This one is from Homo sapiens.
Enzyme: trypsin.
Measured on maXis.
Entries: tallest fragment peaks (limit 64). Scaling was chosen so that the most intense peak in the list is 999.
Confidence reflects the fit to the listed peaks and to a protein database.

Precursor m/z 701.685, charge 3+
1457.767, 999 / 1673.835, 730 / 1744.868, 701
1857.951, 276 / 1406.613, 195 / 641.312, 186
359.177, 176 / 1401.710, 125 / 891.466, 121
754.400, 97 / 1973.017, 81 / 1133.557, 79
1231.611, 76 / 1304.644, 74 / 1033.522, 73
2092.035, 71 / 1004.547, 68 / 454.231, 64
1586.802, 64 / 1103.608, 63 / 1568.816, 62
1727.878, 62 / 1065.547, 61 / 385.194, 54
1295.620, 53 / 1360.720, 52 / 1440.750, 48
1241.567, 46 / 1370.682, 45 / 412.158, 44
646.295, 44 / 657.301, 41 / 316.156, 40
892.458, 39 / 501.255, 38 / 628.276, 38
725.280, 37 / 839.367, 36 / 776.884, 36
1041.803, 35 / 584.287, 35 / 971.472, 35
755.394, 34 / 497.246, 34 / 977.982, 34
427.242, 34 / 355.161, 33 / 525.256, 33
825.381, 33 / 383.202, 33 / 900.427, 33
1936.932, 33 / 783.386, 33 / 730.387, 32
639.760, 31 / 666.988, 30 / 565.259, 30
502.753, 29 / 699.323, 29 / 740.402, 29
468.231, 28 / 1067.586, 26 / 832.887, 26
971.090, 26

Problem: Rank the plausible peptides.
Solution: MNLASEPQEVLHIGSAHNR 99%

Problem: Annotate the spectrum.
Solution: 584.287 = y5, 641.312 = y6, 754.400 = y7, 891.466 = y8, 1004.547 = y9, 1103.608 = y10, 1360.720 = y12, 1457.767 = y13, 1586.802 = y14, 1673.835 = y15, 1744.868 = y16, 1857.951 = y17, 359.177 = b3, 646.295 = b6, 1440.750 = y13-NH3, 1568.816 = y14-H2O, 1727.878 = y16-NH3, 977.982 = y18-NH3^2, 628.276 = b6-H2O, 355.161 = EPQ internal, 454.231 = PQEV internal